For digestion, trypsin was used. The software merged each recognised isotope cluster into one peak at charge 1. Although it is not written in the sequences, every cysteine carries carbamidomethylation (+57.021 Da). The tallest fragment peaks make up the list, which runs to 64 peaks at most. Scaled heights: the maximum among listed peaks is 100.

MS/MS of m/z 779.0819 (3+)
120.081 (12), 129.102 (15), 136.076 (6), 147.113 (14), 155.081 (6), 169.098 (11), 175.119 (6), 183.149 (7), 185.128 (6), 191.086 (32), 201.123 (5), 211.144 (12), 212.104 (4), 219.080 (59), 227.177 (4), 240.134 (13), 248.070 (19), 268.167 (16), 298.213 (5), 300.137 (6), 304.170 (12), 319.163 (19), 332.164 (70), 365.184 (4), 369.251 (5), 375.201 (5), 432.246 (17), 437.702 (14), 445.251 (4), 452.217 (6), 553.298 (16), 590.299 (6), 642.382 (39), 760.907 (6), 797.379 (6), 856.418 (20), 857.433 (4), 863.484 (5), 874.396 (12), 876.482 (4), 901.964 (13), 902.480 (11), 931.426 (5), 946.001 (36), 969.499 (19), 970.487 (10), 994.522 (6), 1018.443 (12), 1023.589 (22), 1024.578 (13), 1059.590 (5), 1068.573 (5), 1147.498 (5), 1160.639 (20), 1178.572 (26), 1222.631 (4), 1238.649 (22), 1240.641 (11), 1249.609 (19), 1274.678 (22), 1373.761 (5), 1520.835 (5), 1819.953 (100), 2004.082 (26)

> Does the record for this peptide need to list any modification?
Yes, namely oxidation on M1.

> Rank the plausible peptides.
M[Oxidation]ALIAPAMFVNHGGGPLPLLGDK
Conf.: 99%
Alternative assignments: none

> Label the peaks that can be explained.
[(147.113, "y1"), (319.163, "y3"), (432.246, "y4"), (642.382, "y6"), (1023.589, "y11"), (1160.639, "y12"), (1274.678, "y13"), (1373.761, "y14"), (1520.835, "y15"), (760.907, "y15++"), (1819.953, "y18"), (946.001, "y19++"), (2004.082, "y20"), (219.080, "b2"), (332.164, "b3"), (445.251, "b4"), (129.102, "y1-H2O"), (901.964, "y18-NH3++"), (155.081, "b2-CH4SO"), (268.167, "b3-CH4SO"), (191.086, "a2"), (304.170, "a3"), (169.098, "int(AP)"), (183.149, "int(PL-CO)"), (185.128, "int(AL)"), (211.144, "int(PL)"), (212.104, "int(GGP)"), (227.177, "int(LI)"), (240.134, "int(APA)"), (298.213, "int(ALI)"), (300.137, "int(PAM)"), (369.251, "int(ALIA)"), (120.081, "imm(F)")]

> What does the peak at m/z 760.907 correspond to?
m/z 760.907 corresponds to y15++, i.e. the last 15 residues (FVNHGGGPLPLLGDK), charge 2+.